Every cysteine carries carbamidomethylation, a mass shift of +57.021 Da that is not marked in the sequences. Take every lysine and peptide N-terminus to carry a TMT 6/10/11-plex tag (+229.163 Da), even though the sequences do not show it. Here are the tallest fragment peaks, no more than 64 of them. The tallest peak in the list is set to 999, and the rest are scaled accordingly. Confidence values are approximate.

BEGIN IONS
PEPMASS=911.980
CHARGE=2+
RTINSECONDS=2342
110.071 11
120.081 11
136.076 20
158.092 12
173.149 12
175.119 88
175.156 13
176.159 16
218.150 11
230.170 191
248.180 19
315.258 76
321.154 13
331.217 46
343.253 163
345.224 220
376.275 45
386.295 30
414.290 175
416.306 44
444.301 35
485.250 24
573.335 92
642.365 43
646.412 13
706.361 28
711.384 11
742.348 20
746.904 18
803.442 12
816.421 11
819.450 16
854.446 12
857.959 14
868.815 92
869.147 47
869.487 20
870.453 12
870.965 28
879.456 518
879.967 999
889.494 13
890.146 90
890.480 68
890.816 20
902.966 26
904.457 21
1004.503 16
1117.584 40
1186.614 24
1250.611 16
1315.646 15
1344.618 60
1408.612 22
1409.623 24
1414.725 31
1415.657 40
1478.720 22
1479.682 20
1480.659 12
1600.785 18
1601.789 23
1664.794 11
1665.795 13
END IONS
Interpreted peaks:
175.12 → y1 +R
345.22 → y3 +GI
573.34 → y5 +LD
816.42 → y8 +AGD
1004.50 → y10 +ST
1117.58 → y11 +L
331.22 → b1 +T
444.30 → b2 +I
706.36 → b4 +M(ox)D
819.45 → b5 +L
1250.61 → b10
1478.72 → b12 +LD
158.09 → y1-NH3
1315.65 → y13-CH4SO
642.37 → b4-CH4SO
1186.61 → b10-CH4SO
1414.73 → b12-CH4SO
416.31 → a2
902.97 → precursor-H2O^2
230.17 → whole tag
Plausible peptides: {"TIM(ox)DLSTAGDLDGIR": "99%"}
Modified residues: oxidation on M3; Molecular formula: C73[13C]4H132N19[15N]O28S; Calculated monoisotopic mass: 1821.9345 Da; Backbone bonds with an ion: 8 of 14; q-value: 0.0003; Measured neutral mass: 1821.945 Da

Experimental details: Organism of origin: Oceanidesulfovibrio marinus. Experimental condition: run type: fraction series; strain: CS1; material: cells. Digestion protease: trypsin. Fragment spectra were generated by HCD and measured on Q Exactive Plus.